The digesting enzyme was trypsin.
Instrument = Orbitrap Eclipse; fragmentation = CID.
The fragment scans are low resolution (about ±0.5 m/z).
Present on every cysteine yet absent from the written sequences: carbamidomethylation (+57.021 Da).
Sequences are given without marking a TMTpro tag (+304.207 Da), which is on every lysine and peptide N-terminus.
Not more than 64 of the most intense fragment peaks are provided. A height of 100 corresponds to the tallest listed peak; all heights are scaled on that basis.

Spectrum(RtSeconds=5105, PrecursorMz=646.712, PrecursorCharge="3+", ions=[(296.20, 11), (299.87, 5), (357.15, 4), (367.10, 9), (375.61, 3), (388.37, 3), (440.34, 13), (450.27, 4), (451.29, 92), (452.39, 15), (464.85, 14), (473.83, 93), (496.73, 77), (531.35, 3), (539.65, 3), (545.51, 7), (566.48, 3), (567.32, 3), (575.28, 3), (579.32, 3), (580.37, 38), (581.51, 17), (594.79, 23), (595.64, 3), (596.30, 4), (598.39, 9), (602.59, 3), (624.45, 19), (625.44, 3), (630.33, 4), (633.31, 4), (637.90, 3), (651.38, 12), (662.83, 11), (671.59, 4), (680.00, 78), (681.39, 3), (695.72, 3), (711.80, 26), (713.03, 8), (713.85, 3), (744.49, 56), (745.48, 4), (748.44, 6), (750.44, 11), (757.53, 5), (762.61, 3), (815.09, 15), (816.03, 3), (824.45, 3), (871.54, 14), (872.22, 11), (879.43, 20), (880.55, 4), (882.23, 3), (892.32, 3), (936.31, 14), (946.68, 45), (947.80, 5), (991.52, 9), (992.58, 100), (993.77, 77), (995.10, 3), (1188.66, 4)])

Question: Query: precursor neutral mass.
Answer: 1937.114 Da, calculated as (m/z − 1.00728) × 3.

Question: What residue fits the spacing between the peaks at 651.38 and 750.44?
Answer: The gap is 99.06, which matches valine (V), residue mass 99.07.

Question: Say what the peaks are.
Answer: 440.34 [b5²⁺], 451.29 [y1], 452.39 [y1+i], 464.85 [y6-H2O²⁺], 473.83 [y6²⁺], 496.73 [b6²⁺], 545.51 [b7²⁺], 580.37 [y2], 581.51 [y2+i], 594.79 [b8²⁺], 633.31 [y3-H2O], 651.38 [y3], 680.00 [b10²⁺], 744.49 [b11²⁺], 748.44 [b4], 750.44 [y4], 879.43 [b5], 880.55 [b5+i], 946.68 [y6], 947.80 [y6+i], 992.58 [b6], 993.77 [b6+i], 1188.66 [b8]

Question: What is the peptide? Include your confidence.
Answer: ISENMIPVVAEK
Match probability: 0.99